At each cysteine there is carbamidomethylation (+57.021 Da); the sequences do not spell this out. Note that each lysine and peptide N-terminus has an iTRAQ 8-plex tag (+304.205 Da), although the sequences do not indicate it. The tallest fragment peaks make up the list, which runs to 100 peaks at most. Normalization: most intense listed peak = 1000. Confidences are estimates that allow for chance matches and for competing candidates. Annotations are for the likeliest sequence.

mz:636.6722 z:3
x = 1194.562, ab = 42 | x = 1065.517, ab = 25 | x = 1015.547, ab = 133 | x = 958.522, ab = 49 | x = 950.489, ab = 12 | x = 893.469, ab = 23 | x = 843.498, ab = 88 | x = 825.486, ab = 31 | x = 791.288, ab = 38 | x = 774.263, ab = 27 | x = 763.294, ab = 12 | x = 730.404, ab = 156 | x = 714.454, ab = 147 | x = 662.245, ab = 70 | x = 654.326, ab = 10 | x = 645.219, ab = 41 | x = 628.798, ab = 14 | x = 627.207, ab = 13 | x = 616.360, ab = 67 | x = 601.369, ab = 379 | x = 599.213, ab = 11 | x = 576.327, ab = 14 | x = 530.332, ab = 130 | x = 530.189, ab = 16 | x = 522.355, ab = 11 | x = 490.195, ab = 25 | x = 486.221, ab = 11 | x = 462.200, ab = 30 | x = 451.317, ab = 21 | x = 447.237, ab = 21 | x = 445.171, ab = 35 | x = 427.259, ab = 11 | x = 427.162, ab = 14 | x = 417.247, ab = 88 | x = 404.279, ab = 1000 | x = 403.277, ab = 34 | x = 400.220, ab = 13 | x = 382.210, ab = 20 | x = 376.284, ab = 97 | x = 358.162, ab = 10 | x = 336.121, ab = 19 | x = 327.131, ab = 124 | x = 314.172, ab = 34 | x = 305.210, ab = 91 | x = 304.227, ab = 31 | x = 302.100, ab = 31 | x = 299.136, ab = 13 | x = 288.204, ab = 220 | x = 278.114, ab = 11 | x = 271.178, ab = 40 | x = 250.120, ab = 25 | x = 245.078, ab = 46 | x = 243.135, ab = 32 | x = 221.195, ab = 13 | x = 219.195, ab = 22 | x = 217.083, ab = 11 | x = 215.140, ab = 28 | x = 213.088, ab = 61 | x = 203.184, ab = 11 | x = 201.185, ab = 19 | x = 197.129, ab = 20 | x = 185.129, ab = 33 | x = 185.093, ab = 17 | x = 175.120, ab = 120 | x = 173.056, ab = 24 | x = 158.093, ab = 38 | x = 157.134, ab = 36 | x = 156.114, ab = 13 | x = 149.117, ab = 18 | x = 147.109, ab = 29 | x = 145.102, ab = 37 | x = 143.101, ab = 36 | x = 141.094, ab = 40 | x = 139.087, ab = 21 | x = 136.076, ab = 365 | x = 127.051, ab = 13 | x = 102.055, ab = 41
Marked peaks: 175.120 [y1 +R], 288.204 [y2 +L], 417.247 [y3 +E], 530.332 [y4 +I], 601.369 [y5 +A], 714.454 [y6 +I], 843.498 [y7 +E], 958.522 [y8 +D], 1015.547 [y9 +G], 404.279 [b1 +V], 616.360 [b3 +PD], 730.404 [b4 +N], 893.469 [b5 +Y], 950.489 [b6 +G], 1065.517 [b7 +D], 1194.562 [b8 +E], 158.093 [y1-NH3], 271.178 [y2-NH3], 400.220 [y3-NH3], 825.486 [y7-H2O], 376.284 [a1], 157.134 [int IA-CO], 173.056 [int GD], 185.093 [int PD-CO], 185.129 [int IA], 213.088 [int PD], 215.140 [int EI-CO], 217.083 [int DE-CO], 243.135 [int EI], 245.078 [int DE], 250.120 [int NY-CO], 278.114 [int NY], 302.100 [int GDE], 314.172 [int EIA], 327.131 [int PDN], 336.121 [int YGD], 358.162 [int DEI], 427.259 [int EIAI], 490.195 [int PDNY], 662.245 [int PDNYGD], 102.055 [immonium E], 136.076 [immonium Y], 305.210 [intact tag]
Candidate: VPDNYGDEIAIELR
P(correct): 99%
Lower-ranked matches: none
Chemical formula: C77[13C]7H134N21[15N]O28
Precursor mass error: +0.2 ppm
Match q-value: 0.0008

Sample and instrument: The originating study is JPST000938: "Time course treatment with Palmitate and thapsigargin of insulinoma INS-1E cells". Sample origin: Rattus rattus. Conditions of this sample: material: INS-1E insulinoma cells; strain: INS-1E. The sample was digested using trypsin. MS2 spectra: HCD, acquired on LTQ Orbitrap Velos.